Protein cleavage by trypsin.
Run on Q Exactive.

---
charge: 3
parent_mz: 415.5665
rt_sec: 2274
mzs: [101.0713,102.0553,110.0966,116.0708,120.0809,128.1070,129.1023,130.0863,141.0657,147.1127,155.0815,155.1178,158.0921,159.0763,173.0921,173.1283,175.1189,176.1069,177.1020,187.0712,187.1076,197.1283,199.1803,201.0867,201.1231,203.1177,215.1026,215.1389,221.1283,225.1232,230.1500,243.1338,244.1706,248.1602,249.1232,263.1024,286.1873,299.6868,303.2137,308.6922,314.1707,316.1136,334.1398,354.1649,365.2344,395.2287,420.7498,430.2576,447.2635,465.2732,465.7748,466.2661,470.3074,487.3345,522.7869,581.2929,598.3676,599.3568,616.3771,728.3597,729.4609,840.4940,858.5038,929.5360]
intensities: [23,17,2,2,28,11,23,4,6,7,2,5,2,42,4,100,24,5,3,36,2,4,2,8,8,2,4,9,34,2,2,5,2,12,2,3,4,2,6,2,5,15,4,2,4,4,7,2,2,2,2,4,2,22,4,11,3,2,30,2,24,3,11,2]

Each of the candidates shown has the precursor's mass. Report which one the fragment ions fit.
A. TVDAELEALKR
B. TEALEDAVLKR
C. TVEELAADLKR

The answer is A, TVDAELEALKR.

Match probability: 0.99
Fragment ions: immonium E = 102.0553; y(1)-NH3 = 158.0921; internal DA-CO = 159.0763; internal AE-CO = 173.0921; a(2) = 173.1283; y(1) = 175.1189; internal DA = 187.0712; internal VD-CO = 187.1076; internal AE = 201.0867; b(2) = 201.1231; internal VD = 215.1026; internal EL-CO = 215.1389; internal EL-H2O = 225.1232; internal EL = 243.1338; y(4) 2+ = 244.1706; y(2)-NH3 = 286.1873; y(5)-H2O 2+ = 299.6868; y(2) = 303.2137; y(5) 2+ = 308.6922; internal AEL = 314.1707; internal DAE = 316.1136; y(6) 2+ = 365.2344; y(7)-H2O 2+ = 420.7498; y(8) 2+ = 465.2732; y(8) 2+ M+1 = 465.7748; y(4)-NH3 = 470.3074; y(4) = 487.3345; y(9) 2+ = 522.7869; y(5)-H2O = 598.3676; y(5)-NH3 = 599.3568; y(5) = 616.3771; y(6) = 729.4609; y(7)-H2O = 840.4940; y(7) = 858.5038; y(8) = 929.5360